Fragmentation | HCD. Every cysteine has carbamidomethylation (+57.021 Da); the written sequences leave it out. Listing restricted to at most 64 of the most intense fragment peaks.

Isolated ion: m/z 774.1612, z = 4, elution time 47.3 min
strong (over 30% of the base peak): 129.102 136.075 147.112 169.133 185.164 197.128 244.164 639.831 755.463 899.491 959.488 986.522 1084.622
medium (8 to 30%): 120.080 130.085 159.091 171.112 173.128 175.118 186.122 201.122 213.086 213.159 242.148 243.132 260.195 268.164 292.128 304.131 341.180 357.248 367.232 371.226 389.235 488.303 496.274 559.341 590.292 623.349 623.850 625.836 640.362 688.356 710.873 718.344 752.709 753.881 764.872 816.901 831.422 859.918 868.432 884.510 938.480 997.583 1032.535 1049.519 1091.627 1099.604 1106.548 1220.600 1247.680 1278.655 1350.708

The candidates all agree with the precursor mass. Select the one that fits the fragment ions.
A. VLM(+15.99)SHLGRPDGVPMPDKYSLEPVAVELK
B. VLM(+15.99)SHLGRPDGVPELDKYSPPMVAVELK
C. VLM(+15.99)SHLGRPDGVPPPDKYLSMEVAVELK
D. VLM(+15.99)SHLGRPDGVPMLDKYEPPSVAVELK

VLM(+15.99)SHLGRPDGVPMPDKYSLEPVAVELK, listed as A. Counting the matched b and y ions gives 18 for A, 11 for B, 11 for C and 12 for D.

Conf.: confident
Assigned peaks: y1-H2O at 129.102, y7 at 755.463, internal VP at 197.128, y18^2 at 986.522, b12^2 at 639.831, immonium Y at 136.075, internal VP-CO at 169.133, y1 at 147.112, y10 at 1084.622, a2 at 185.164, y2 at 260.195, internal PDK at 341.180, b14^2 at 753.881, internal PVAV at 367.232, b2 at 213.159, internal PVAVE at 496.274, y1-NH3 at 130.085, internal PVA at 268.164, y3 at 389.235, y5 at 559.341, y3-H2O at 371.226, y11 at 1247.680, b12 at 1278.655, y8 at 884.510, b16^2 at 859.918, b11^2 at 590.292, y4 at 488.303, internal SL at 201.122, internal PD at 213.086, internal LG at 171.112, b13^2 at 688.356, internal SL-CO at 173.128, internal LE at 243.132, y9 at 997.583